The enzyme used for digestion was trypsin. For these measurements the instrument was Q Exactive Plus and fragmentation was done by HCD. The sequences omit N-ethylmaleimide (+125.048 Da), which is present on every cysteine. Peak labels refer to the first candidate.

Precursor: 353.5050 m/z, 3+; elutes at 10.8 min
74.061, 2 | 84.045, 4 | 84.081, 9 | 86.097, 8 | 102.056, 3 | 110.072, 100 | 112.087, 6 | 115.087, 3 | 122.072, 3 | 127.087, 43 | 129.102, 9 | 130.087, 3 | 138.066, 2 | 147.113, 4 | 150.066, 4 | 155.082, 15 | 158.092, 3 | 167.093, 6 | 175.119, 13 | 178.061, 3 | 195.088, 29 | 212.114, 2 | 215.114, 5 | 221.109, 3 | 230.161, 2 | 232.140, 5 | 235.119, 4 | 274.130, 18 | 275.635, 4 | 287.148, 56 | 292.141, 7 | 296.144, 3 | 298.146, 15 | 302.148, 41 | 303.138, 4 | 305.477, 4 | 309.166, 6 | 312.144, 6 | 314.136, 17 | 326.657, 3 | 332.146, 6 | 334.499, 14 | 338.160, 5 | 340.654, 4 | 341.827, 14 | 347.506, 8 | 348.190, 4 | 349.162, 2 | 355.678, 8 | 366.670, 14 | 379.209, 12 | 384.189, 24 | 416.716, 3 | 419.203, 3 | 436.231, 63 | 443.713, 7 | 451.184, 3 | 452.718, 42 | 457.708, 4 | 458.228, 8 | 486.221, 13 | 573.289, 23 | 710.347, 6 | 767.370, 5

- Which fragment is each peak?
  y1 +R 175.119; y2 +G 232.140; y3 +F 379.209; y4 +G 436.231; y5 +H 573.289; y5++ 287.148; y6 +H 710.347; y6++ 355.678; y7 +G 767.370; y7++ 384.189; y8++ +H 452.718; y8+++ 302.148; y9+++ +P 334.499; b2 +GP 155.082; b3 +H 292.141; b4 +G 349.162; b5 +H 486.221; b6++ +H 312.144; b7++ +G 340.654; y1-NH3 158.092; y2-NH3 215.114; y4-NH3 419.203; b3-H2O 274.130; b6-H2O++ 303.138; a2 127.087; a5 458.228; precursor-H2O+++ 347.506; HG-CO internal 167.093; HG internal 195.088; PH internal 235.119; HGH internal 332.146; immonium H 110.072; immonium R-NH3 112.087

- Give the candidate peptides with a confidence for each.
  * GPHGHHGFGR (0.99)